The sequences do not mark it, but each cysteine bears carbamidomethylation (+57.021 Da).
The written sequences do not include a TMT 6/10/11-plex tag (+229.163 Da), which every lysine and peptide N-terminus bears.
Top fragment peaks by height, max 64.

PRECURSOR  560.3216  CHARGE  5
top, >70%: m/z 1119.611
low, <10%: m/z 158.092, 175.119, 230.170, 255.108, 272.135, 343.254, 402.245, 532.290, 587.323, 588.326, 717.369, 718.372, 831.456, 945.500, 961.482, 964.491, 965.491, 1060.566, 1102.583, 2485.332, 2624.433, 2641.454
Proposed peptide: KMAEQYKEQAEKGNAR
ID confidence: 0.60
What each peak is: y1-NH3 at 158.09, y1 at 175.12, intact tag at 230.17

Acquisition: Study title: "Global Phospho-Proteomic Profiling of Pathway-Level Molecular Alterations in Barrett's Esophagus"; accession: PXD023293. Sample organism: Homo sapiens. Conditions of this sample: material: esophageal biopsy; multiplexed: Barrett's esophagus, paired adjacent normal and non-Barrett's control biopsies. Digest: trypsin. The spectra were recorded on Q Exactive HF-X. Fragment peaks have been charge-reduced to 1+ wherever their charge could be determined.